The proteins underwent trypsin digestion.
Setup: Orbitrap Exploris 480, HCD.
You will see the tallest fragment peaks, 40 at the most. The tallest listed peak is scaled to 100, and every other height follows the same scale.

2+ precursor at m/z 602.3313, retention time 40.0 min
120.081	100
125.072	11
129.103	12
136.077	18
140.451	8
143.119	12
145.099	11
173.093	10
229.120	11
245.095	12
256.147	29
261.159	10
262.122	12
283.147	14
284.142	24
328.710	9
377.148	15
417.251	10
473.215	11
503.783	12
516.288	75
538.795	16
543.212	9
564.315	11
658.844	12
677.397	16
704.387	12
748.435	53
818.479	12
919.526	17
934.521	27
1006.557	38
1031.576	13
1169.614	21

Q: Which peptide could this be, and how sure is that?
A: ATPWALFGVGGK [near certain, 99%]

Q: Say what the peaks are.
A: 120.081 F immonium, 516.288 y10 2+, 748.435 y8, 256.147 int PW-CO, 934.521 y9, 284.142 int PW, 677.397 y7, 1031.576 y10, 129.103 y1-H2O, 145.099 a2, 564.315 y6, 261.159 y3, 173.093 b2, 417.251 y5
Likely co-fragmented peptide: FNDLFYSGLMRPFAK (3+, m/z 602.65): 262.122 b2, 377.148 b3, 919.526 y8, 1006.557 y9, 1169.614 y10